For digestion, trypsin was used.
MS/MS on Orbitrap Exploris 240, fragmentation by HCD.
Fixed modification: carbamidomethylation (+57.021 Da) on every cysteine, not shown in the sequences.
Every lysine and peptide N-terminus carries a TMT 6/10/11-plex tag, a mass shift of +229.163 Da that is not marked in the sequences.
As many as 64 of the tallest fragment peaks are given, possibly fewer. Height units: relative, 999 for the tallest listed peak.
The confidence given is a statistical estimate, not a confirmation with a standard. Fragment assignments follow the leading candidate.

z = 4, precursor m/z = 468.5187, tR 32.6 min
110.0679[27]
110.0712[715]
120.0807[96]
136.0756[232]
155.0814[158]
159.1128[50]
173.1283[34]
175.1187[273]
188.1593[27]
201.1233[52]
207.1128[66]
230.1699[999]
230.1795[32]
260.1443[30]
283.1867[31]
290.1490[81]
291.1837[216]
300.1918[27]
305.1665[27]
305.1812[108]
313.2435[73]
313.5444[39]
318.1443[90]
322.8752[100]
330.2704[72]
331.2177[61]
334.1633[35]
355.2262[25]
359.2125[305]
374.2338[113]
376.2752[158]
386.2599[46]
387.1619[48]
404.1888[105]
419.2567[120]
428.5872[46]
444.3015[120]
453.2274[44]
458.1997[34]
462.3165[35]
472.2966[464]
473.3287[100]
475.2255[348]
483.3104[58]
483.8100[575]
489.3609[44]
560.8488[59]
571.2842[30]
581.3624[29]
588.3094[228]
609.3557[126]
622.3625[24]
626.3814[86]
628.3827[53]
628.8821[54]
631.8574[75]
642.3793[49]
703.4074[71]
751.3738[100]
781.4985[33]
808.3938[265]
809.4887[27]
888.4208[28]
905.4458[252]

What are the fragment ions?
175.1187 = y1 +R; 290.1490 = y2 +D; 404.1888 = y3 +N; 475.2255 = y4 +A; 588.3094 = y5 +L; 751.3738 = y6 +Y; 808.3938 = y7 +G; 905.4458 = y8 +P; 453.2274 = y8^2; 631.8574 = y9^2 +K; 359.2125 = b1 +E; 472.2966 = b2 +I; 609.3557 = b3 +H; 305.1812 = b3^2; 483.8100 = b4^2 +K; 322.8752 = b4^3; 355.2262 = b5^3 +P; 560.8488 = b6^2 +G; 374.2338 = b6^3; 642.3793 = b7^2 +Y; 428.5872 = b7^3; 387.1619 = y3-NH3; 458.1997 = y4-NH3; 571.2842 = y5-NH3; 888.4208 = y8-NH3; 331.2177 = a1; 444.3015 = a2; 581.3624 = a3; 155.0814 = internal PG; 318.1443 = internal PGY; 110.0712 = imm. H; 136.0756 = imm. Y; 230.1699 = tag ion

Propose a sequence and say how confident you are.
* EIHKPGYLANDR (0.99)

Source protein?
Radixin (Rdx, P26043), residues 140 to 151.

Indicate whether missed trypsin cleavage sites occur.
None were missed.

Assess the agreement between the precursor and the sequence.
Calculated m/z 468.5189 implies an error of -0.5 ppm.